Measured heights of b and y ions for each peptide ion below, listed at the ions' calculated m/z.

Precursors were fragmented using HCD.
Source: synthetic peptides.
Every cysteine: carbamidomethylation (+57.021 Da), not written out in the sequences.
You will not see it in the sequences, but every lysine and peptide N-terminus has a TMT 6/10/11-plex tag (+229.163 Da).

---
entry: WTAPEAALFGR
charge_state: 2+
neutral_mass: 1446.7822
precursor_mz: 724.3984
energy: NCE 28
ions:
  175.119: 27  # y1
  232.140: 10  # y2
  379.209: 8  # y3
  416.250: 100  # b1
  517.297: 42  # b2
  588.334: 70  # b3
  634.367: 49  # y6
  814.430: 44  # b5
  860.462: 64  # y8
  885.467: 12  # b6
  931.500: 44  # y9
  956.504: 38  # b7
  1032.547: 85  # y10
  1069.588: 29  # b8
  1273.678: 11  # b10

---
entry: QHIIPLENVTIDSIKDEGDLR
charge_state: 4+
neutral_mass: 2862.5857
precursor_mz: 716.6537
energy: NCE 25
ions:
  248.147: 3  # b2²⁺
  288.203: 17  # y2
  304.690: 37  # b3²⁺
  361.232: 40  # b4²⁺
  409.758: 3  # b5²⁺
  466.300: 7  # b6²⁺
  495.288: 17  # b2
  530.821: 10  # b7²⁺
  587.843: 20  # b8²⁺
  608.372: 23  # b3
  631.351: 7  # y9²⁺
  637.377: 17  # b9²⁺
  687.901: 7  # b10²⁺
  688.865: 17  # y10²⁺
  715.053: 100  # y17³⁺
  721.456: 73  # b4
  745.407: 17  # y11²⁺
  752.748: 7  # y18³⁺
  795.930: 57  # y12²⁺
  845.465: 10  # y13²⁺
  902.486: 27  # y14²⁺
  967.007: 23  # y15²⁺
  1023.549: 7  # y16²⁺
  1072.076: 77  # y17²⁺

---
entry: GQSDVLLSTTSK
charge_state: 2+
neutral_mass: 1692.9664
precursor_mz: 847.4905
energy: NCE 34
ions:
  287.192: 17  # b1
  376.276: 28  # y1
  415.250: 24  # b2
  463.308: 28  # y2
  502.282: 10  # b3
  564.355: 20  # y3
  617.309: 100  # b4
  665.403: 20  # y4
  716.378: 39  # b5
  752.435: 45  # y5
  829.462: 52  # b6
  865.519: 29  # y6
  942.546: 27  # b7
  978.603: 20  # y7
  1029.578: 9  # b8
  1077.672: 20  # y8
  1130.625: 2  # b9
  1192.699: 4  # y9
  1231.673: 2  # b10
  1279.731: 5  # y10
  1318.705: 2  # b11
  1407.789: 2  # y11

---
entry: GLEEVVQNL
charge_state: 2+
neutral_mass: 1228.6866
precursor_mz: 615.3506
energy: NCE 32
ions:
  132.102: 5  # y1
  246.145: 19  # y2
  374.203: 7  # y3
  400.276: 3  # b2
  473.272: 1  # y4
  529.318: 7  # b3
  658.361: 55  # b4
  757.429: 100  # b5
  856.498: 57  # b6
  984.556: 21  # b7
  1098.599: 2  # b8

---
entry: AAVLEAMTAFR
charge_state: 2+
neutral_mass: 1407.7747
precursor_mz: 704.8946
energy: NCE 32
ions:
  175.119: 87  # y1
  301.207: 77  # b1
  322.187: 9  # y2
  372.244: 81  # b2
  393.224: 10  # y3
  471.313: 89  # b3
  494.272: 10  # y4
  584.397: 47  # b4
  625.313: 12  # y5
  696.350: 98  # y6
  713.440: 100  # b5
  784.477: 83  # b6
  825.392: 44  # y7
  915.517: 39  # b7
  938.476: 87  # y8
  1016.565: 29  # b8
  1037.545: 53  # y9
  1087.602: 22  # b9
  1108.582: 92  # y10
  1234.670: 22  # b10

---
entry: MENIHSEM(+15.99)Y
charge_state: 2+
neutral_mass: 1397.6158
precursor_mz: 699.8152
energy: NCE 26
ions:
  329.117: 23  # y2
  427.723: 28  # b5²⁺
  458.159: 6  # y3
  471.239: 35  # b6²⁺
  490.253: 3  # b2
  535.761: 74  # b7²⁺
  545.191: 14  # y4
  604.296: 23  # b3
  609.278: 100  # b8²⁺
  682.250: 16  # y5
  717.380: 78  # b4
  854.439: 76  # b5
  941.471: 26  # b6
  1070.514: 22  # b7

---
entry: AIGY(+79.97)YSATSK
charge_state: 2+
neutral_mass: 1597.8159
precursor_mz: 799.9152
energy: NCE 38
ions:
  301.207: 100  # b1
  376.276: 29  # y1
  414.291: 43  # b2
  463.308: 25  # y2
  471.313: 18  # b3
  564.355: 17  # y3
  635.393: 11  # y4
  714.343: 12  # b4
  722.425: 14  # y5
  877.406: 5  # b5
  885.488: 9  # y6
  964.438: 3  # b6
  1035.475: 3  # b7
  1128.518: 2  # y7
  1136.523: 1  # b8
  1185.539: 10  # y8
  1223.555: 1  # b9
  1298.623: 5  # y9

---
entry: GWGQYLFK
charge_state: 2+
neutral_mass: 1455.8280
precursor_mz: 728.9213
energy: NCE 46
ions:
  287.192: 87  # b1
  376.276: 47  # y1
  473.271: 33  # b2
  523.344: 38  # y2
  530.292: 46  # b3
  636.428: 19  # y3
  658.351: 100  # b4
  799.492: 8  # y4
  821.414: 33  # b5
  934.498: 11  # b6
  984.572: 3  # y6
  1170.651: 2  # y7

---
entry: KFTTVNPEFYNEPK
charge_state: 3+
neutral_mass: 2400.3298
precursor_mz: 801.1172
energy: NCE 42
ions:
  237.168: 2  # y2²⁺
  294.218: 5  # b1²⁺
  367.752: 6  # b2²⁺
  376.276: 24  # y1
  418.276: 25  # b3²⁺
  468.800: 45  # b4²⁺
  473.328: 100  # y2
  518.334: 22  # b5²⁺
  575.355: 59  # b6²⁺
  587.428: 15  # b1
  602.371: 7  # y3
  623.882: 5  # b7²⁺
  688.403: 11  # b8²⁺
  716.414: 9  # y4
  734.497: 5  # b2
  835.544: 6  # b3
  879.477: 7  # y5
  936.592: 9  # b4
  1026.546: 3  # y6
  1035.660: 4  # b5
  1149.703: 9  # b6
  1252.641: 1  # y8